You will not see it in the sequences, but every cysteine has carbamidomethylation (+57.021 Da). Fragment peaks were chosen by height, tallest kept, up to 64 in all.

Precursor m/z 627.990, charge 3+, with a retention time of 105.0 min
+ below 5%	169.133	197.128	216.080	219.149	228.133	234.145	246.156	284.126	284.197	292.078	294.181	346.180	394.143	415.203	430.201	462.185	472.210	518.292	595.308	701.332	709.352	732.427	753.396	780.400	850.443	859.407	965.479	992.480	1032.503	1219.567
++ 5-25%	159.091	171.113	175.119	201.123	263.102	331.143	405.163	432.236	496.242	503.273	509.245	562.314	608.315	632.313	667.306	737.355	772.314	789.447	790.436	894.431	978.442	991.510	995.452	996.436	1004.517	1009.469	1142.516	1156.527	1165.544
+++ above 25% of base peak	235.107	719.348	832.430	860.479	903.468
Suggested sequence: LGIMFINQDLEVYNGR 99%
PTMs: none
Bond coverage: 10 of 15
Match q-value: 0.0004
Observed mass: 1880.948 Da
Fragment assignments:
b2 171.113
y1 175.119
b3 284.197
y3 346.180
y4 509.245
b5 562.314
y5 608.315
y6-H2O 719.348
y6 737.355
y7-H2O 832.430
y7 850.443
y8 965.479
b9 1032.503
Likely co-fragmented peptide: AVCMLSNTTAISEAWAR, charge 3, m/z 627.64; its peaks: y2 246.156, b3 331.143, y3 432.236, b4 462.185, y4 503.273, y5 632.313, y8 903.468, b9 978.442, y9 1004.517

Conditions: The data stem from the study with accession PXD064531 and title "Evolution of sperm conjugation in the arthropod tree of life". Sample conditions: organism: Cuerna striata; material: spermatostyles (pooled from several males); extract: SDS-PAGE gel slice, in-gel tryptic digest; fraction: gel slice 3. Proteins were digested with trypsin. Data acquired on Orbitrap Fusion Lumos.